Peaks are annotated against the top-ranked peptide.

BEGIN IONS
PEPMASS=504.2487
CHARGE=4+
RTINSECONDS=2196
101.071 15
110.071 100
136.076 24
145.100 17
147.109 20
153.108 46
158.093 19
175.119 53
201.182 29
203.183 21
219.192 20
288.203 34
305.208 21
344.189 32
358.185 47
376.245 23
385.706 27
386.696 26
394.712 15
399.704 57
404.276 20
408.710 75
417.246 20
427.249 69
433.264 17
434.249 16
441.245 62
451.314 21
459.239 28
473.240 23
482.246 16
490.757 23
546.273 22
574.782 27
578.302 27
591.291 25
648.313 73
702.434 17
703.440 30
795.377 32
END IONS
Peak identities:
- immonium Q, 101.071
- immonium H, 110.071
- y1-NH3, 158.093
- y1, 175.119
- y2, 288.203
- b4²⁺, 358.185
- b5-H2O²⁺, 399.704
- b5²⁺, 408.710
- y3, 417.246
- b1, 434.249
- b6-H2O²⁺, 473.240
- b6²⁺, 482.246
- b7²⁺, 546.273
- b8²⁺, 574.782
- b3, 578.302
- y4, 591.291
- y5, 648.313
- y6, 795.377
Peptide candidates: {"(itraq8)-EGSHTFQGAFGC(pam)ELR": "fairly confident, 90%"}
Chemical formula: C80[13C]7H132N25[15N]O27S | Calculated mass: 2012.9681 Da | Intensity explained: 53% | Bonds covered: 13 of 14 | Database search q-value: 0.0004 | Neutral mass: 2012.966 Da | Order not shown by the fragments: G2-S3

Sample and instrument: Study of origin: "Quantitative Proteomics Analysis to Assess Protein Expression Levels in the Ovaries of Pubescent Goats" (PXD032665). The sample was obtained from Capra hircus. Sample conditions: strain: Anhui white goat; material: ovary; itraq mix: prepubertal and pubertal ovaries. The peptides result from digestion with trypsin. The instrument was Q Exactive HF.